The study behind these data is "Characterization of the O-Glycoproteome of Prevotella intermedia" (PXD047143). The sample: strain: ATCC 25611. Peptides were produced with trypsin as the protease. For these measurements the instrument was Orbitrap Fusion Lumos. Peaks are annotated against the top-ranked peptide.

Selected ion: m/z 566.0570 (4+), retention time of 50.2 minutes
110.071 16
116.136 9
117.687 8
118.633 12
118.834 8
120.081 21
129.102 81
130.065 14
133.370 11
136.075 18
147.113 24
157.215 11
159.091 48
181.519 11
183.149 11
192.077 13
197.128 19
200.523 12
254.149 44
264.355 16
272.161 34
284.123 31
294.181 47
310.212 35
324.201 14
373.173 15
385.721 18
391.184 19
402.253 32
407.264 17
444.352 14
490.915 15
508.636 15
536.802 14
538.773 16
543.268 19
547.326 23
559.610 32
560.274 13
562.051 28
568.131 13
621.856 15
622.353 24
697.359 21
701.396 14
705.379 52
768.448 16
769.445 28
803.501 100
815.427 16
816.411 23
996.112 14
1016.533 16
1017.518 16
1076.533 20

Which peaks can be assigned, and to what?
147.113: y1 | 391.184: y3 | 705.379: y6 | 1076.533: y9 | 538.773: y9²⁺ | 697.359: y12²⁺ | 815.427: y14²⁺ | 1017.518: y18²⁺ | 769.445: b7 | 536.802: b10²⁺ | 621.856: b12²⁺ | 129.102: y1-H2O | 373.173: y3-H2O | 816.411: y7-NH3 | 110.071: immonium H | 120.081: immonium F | 159.091: immonium W

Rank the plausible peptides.
KVSFVAHVGFLGWQSVKEDK
Assignment confidence: 99%

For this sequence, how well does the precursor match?
From the calculated m/z, 566.0574, an error of -0.7 ppm follows.

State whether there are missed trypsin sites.
missed=2; after K1 and K17.

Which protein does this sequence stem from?
Outer membrane protein beta-barrel domain-containing protein (CTI18_01050, A0A2G8I922), residues 139 to 158; number of other genes with the same peptide: 2.